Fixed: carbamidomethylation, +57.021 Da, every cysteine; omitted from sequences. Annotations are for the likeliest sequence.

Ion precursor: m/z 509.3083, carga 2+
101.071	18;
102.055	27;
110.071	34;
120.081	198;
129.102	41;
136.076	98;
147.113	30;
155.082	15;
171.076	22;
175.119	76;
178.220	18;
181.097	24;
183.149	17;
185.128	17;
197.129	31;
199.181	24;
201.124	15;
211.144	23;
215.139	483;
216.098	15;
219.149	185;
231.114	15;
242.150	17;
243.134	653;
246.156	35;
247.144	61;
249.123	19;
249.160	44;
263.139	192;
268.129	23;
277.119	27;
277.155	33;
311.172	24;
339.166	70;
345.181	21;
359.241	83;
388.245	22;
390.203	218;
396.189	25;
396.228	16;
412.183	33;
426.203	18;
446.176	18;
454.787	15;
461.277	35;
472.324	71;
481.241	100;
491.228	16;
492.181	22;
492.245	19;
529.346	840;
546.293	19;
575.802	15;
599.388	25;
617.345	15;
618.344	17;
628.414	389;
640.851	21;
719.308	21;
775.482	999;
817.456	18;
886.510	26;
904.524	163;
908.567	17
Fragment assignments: imm(E) = 102.055, imm(F) = 120.081, y1 = 175.119, LA internal = 185.128, a2 = 215.139, FV-28 internal = 219.149, b2 = 243.134, y2 = 246.156, FV internal = 247.144, EF-28 internal = 249.123, EF internal = 277.119, y3 = 359.241, y7(2+) = 388.245, b3 = 390.203, y4 = 472.324, y5 = 529.346, b5 = 546.293, y6 = 628.414, y7 = 775.482, y8-18 = 886.510, y8 = 904.524
Call: LEFVGILAR
Posterior probability: 0.99
Lower-ranked matches: none found
Mods: none
Explained intensity: 78%
Cleavages seen: 8 of 8
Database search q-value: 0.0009
Species: Homo sapiens
Cleavage: one end was not made by the enzyme
Order taken from the database: none

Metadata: organism=Homo sapiens. Digestion enzyme: trypsin. Measured on Orbitrap Fusion Lumos (HCD).